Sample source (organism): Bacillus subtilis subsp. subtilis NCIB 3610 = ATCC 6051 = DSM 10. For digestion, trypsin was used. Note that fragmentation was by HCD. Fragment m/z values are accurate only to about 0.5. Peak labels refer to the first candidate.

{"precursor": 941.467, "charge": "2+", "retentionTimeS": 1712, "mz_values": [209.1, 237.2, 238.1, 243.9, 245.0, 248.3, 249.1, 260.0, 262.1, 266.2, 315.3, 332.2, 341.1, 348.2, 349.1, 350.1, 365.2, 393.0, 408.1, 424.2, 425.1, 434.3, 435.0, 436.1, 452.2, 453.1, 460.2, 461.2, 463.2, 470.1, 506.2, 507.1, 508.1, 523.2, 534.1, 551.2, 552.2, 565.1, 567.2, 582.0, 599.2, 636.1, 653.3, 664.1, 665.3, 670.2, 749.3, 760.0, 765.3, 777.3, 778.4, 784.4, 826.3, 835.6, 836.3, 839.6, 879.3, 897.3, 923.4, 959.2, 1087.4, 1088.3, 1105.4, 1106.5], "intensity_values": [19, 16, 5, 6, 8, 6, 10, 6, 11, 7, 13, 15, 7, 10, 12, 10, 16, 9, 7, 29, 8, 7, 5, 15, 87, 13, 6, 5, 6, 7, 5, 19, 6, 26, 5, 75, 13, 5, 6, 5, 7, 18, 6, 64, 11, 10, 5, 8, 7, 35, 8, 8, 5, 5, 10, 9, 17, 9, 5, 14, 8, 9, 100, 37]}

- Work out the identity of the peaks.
  y2 = 262.1, y3 = 349.1, y4 = 436.1, y5 = 507.1, y6 = 636.1, y7 = 765.3, y8 = 879.3, y10 = 1105.4, y14++ = 784.4, b4 = 452.2, b5 = 551.2, b6 = 664.1, b7 = 777.3, y2-NH3 = 245.0, y10-H2O = 1087.4, b4-H2O = 434.3, b5-NH3 = 534.1, a4 = 424.2, a5 = 523.2, b4 isotope = 453.1, y5 isotope = 508.1, b5 isotope = 552.2, b7 isotope = 778.4, y10 isotope = 1106.5

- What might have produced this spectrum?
  SVQHVLLPENEEASSDK
Confidence in the match: near certain, 99%

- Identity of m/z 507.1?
  You are looking at y5 at m/z 507.1, which corresponds to the last 5 residues (ASSDK), charge 1+.

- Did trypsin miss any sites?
  The peptide contains none.

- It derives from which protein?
  Sensor histidine kinase CssS (cssS, O32193), residues 78 to 94.